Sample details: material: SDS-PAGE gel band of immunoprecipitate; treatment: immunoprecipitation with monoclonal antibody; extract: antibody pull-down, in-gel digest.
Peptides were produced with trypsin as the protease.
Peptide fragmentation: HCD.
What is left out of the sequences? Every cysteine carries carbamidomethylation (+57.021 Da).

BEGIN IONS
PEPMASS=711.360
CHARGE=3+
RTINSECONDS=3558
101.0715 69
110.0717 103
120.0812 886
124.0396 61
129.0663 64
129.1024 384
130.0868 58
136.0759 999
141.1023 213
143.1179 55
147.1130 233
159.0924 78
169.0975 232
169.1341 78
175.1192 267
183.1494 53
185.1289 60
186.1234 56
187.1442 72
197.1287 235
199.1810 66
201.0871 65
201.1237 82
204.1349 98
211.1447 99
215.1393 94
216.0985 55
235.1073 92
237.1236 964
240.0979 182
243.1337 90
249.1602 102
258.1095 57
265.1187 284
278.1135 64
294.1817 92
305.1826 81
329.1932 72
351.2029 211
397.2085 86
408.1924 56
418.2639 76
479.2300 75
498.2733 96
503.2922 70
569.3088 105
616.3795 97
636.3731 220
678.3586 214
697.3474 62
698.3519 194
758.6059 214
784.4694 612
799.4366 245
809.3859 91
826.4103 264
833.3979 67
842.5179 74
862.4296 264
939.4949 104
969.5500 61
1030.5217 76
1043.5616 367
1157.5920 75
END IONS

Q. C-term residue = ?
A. Lysine, K.

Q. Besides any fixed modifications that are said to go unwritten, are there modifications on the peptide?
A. Negative.

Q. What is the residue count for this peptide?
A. 18 amino acid residues.

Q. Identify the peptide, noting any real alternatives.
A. NKLEETFPAYLQEAFFGK
Confidence: 99%

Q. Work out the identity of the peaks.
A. 136.0759 [imm. Y] | 120.0812 [imm. F] | 129.1024 [y1-H2O] | 862.4296 [b7] | 826.4103 [y7] | 147.1130 [y1] | 351.2029 [y3] | 698.3519 [y6] | 569.3088 [y5] | 939.4949 [y8] | 204.1349 [y2] | 498.2733 [y4] | 809.3859 [y7-NH3] | 1030.5217 [b9] | 479.2300 [int. FPAY] | 101.0715 [imm. Q] | 697.3474 [b6-H2O] | 130.0868 [y1-NH3] | 186.1234 [y2-H2O]

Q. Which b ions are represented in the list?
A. b7 and b9.

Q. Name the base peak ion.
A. m/z 136.0759 corresponds to imm. Y, i.e. the immonium ion of tyrosine.